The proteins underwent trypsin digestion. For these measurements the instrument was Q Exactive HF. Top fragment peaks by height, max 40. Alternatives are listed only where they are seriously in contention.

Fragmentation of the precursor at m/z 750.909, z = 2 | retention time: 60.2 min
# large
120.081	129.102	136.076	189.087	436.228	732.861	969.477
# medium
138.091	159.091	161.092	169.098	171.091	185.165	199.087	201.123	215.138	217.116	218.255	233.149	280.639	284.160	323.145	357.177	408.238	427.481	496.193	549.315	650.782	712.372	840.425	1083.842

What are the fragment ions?
y2 +TL	233.149
b3 +GQH	323.145
b4 +L	436.228
b5 +I	549.315
b6 +Y	712.372
b7 +Q	840.425
b8 +E	969.477
y2-H2O	215.138
int(QEV)	357.177
immonium Y	136.076

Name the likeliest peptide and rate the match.
GQHLIYQEVISTL - 99%

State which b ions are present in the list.
b3, b4, b5, b6, b7 and b8.

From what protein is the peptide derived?
MARVEL domain-containing protein (Aud_002266, A0A8H3N5W3, Aspergillus udagawae), residues 39 to 51; the same sequence is also encoded elsewhere (other genes: 3).

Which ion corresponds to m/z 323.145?
m/z 323.145 is b3: the first 3 residues (GQH), charge 1+.